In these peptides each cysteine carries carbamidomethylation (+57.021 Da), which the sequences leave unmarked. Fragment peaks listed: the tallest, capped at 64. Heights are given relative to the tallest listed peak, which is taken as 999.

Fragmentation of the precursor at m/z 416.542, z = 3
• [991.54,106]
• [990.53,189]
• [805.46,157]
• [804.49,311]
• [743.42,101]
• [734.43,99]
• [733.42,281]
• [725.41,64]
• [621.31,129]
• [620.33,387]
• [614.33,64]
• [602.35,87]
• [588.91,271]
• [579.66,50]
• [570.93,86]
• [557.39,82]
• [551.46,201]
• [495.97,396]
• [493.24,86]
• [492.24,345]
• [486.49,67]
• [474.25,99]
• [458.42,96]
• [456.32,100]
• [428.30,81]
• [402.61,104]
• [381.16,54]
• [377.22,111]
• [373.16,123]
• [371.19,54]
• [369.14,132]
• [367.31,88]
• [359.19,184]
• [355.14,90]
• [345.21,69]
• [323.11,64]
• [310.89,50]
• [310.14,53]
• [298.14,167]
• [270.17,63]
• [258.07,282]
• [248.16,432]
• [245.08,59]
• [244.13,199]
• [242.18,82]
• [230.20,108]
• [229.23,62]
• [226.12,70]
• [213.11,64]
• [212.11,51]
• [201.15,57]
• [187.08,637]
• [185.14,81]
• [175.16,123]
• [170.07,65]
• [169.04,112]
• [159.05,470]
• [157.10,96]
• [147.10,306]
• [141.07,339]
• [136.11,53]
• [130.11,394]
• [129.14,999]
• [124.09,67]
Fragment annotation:
* 129.14 = b2 or y1-18
* 147.10 = y1
* 230.20 = y2-18 or a3
* 248.16 = y2
* 258.07 = b3
* 359.19 = y3-18
* 367.31 = y6(2+)
* 377.22 = y3
* 402.61 = y7(2+)
* 458.42 = y8-18(2+)
* 474.25 = y4-18
* 492.24 = y4
* 493.24 = y4 iso1
* 495.97 = y9(2+)
* 551.46 = b11(2+) or y10-18(2+)
* 588.91 = y11(2+)
* 602.35 = y5-18
* 620.33 = y5
* 621.31 = y5 iso1
* 733.42 = y6
* 734.43 = y6 iso1
* 804.49 = y7
* 805.46 = y7 iso1
* 990.53 = y9
* 991.54 = y9 iso1
First choice: AGEGEALKDETK
P(correct): 0.99
Molecular formula: C51H86N14O22
Calculated monoisotopic mass: 1246.6041 Da
Bonds covered: 9 of 11
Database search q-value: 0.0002
From protein: FKBP-type peptidyl-prolyl cis-trans isomerase FkpA (fkpA, P57599)
Position in protein: 144-155
Neutral mass: 1246.604 Da

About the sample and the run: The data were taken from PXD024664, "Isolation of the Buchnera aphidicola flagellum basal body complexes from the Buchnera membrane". Species: Buchnera aphidicola str. APS (Acyrthosiphon pisum). Tests a procedure to isolate flagellum basal body complexes from the membrane of the aphid endosymbiont Buchnera aphidicola. Samples were taken at five successive purification steps (lysate, pH 10, first spin, third spin, final pellet) and analysed by proteomics to follow the enrichment of flagellum-related proteins. Experimental condition: strain: APS (symbiont of Acyrthosiphon pisum); material: Buchnera cells isolated from pea aphids; host: Acyrthosiphon pisum line LSR1, 4th instar. Protease: trypsin. MS instrument: Orbitrap Fusion. Fragment masses are of low resolution, good to about 0.5 m/z.